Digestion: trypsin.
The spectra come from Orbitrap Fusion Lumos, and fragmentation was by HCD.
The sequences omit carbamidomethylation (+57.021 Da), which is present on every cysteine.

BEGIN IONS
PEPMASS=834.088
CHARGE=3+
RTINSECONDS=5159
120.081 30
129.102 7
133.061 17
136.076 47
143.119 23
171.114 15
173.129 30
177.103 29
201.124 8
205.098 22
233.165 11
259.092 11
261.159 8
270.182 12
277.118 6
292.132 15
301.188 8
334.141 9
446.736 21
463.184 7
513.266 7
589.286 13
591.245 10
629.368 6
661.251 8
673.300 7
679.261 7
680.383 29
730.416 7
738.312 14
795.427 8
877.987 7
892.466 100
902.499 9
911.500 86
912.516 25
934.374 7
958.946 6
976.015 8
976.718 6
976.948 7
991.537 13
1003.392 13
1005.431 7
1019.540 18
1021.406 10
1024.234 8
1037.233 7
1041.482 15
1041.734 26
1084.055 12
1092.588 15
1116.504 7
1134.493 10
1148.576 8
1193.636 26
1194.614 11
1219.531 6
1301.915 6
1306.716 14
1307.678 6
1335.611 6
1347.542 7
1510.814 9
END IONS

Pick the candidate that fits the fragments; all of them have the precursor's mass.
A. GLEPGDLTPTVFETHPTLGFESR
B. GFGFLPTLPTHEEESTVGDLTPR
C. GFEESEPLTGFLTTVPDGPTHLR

It's C: GFEESEPLTGFLTTVPDGPTHLR. Match counts for b and y ions: 1 for A, 2 for B and 17 for C.

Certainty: high, 99%
Annotation: 120.08 = immonium F; 173.13 = internal TV-CO; 177.10 = a2+; 201.12 = internal TV; 205.10 = b2+; 233.17 = internal FL-CO; 259.09 = internal EE; 261.16 = internal FL; 277.12 = internal FE; 334.14 = b3+; 446.74 = y8++; 463.18 = b4+; 629.37 = internal PLTGFL; 661.25 = b6-H2O+; 679.26 = b6+; 680.38 = y6+; 892.47 = y8+; 902.50 = y17-H2O++; 911.50 = y17++; 976.02 = y18++; 991.54 = y9+; 1019.54 = y19++; 1084.06 = y20++; 1092.59 = y10+; 1148.58 = y21++; 1193.64 = y11+; 1306.72 = y12+; 1510.81 = y14+